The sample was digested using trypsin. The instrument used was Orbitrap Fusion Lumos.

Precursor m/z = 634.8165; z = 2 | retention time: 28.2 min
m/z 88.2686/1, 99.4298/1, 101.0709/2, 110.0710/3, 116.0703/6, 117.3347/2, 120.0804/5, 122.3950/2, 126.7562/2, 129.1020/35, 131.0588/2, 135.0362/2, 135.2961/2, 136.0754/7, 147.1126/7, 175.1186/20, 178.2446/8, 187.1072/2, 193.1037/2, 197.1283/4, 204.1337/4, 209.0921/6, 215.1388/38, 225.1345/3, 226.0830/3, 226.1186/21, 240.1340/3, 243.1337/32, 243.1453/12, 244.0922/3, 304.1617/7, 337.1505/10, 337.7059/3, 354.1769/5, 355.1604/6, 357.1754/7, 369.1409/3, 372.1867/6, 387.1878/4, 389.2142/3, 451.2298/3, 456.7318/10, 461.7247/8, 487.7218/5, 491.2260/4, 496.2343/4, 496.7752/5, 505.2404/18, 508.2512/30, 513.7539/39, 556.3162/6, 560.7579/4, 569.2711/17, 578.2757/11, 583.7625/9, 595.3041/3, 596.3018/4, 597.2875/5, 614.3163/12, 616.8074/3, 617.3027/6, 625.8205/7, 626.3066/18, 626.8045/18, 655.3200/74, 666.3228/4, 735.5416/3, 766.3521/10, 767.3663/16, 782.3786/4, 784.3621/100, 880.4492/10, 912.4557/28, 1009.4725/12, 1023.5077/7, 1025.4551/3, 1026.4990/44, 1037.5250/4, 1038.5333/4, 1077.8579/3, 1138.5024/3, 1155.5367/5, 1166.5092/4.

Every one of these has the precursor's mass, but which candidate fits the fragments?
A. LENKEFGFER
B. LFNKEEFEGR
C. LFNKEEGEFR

A
A count of matched b and y ions gives 15 for A, 4 for B and 5 for C.

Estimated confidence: 0.99
Assigned peaks: Imm-F at 120.0804 | y1 at 175.1186 | a2 at 215.1388 | EN-H2O internal at 226.0830 | b2 at 243.1337 | NK internal at 243.1453 | EN internal at 244.0922 | y2 at 304.1617 | b3 at 357.1754 | b6-H2O^2 at 372.1867 | y3 at 451.2298 | y7^2 at 456.7318 | y4-NH3 at 491.2260 | y8-NH3^2 at 505.2404 | y4 at 508.2512 | y8^2 at 513.7539 | y9-H2O^2 at 569.2711 | y9^2 at 578.2757 | b5-H2O at 596.3018 | b5-NH3 at 597.2875 | b5 at 614.3163 | precursor-NH3^2 at 626.3066 | precursor-NH3^2 13C at 626.8045 | y5 at 655.3200 | y6-H2O at 766.3521 | y6 at 784.3621 | y7 at 912.4557 | y8-NH3 at 1009.4725 | y8 at 1026.4990 | y9 at 1155.5367